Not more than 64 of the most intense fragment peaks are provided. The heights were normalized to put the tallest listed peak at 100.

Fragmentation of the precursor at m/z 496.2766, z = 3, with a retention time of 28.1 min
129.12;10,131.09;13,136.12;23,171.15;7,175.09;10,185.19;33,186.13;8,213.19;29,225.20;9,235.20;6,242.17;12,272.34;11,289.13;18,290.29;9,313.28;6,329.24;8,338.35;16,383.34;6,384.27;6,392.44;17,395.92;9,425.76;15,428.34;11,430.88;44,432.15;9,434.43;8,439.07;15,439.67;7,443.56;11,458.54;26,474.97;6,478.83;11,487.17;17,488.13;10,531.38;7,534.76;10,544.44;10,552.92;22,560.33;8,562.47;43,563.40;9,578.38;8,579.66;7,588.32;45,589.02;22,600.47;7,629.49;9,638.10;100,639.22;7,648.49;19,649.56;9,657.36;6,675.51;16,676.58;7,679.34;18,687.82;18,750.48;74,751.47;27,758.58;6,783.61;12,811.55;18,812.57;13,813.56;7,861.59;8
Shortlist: {"IVVAWKDGSEARR": "99%"}
Mods: none
Monoisotopic mass: 1485.8052 Da
Mass error: +1.9 ppm
Bond coverage: 8 of 12
Observed mass: 1485.808 Da
Order not fixed by the main ion series: W5-K6, G8-S9, E10-R12
Interpreted peaks: 175.09 y1, 185.19 a2, 213.19 b2, 313.28 y2-H2O, 329.24 y6-H2O^2+, 338.35 y6^2+, 383.34 b4, 384.27 y3-H2O, 395.92 y7^2+, 478.83 b9^2+, 531.38 y4, 552.92 y9^2+, 588.32 y10^2+, 600.47 y5-H2O, 638.10 y11^2+, 675.51 y6, 676.58 y6 13C, 687.82 y12^2+

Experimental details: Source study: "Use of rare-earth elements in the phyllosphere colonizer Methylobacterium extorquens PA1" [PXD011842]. Source organism: Methylorubrum extorquens PA1. Sample conditions: strain: PA1; material: bacterial cells. Protein digestion was performed with trypsin. The mass spectrometer used was Orbitrap Fusion, with HCD as the fragmentation method. Fragments were measured at unit resolution, so match them within 0.5 m/z.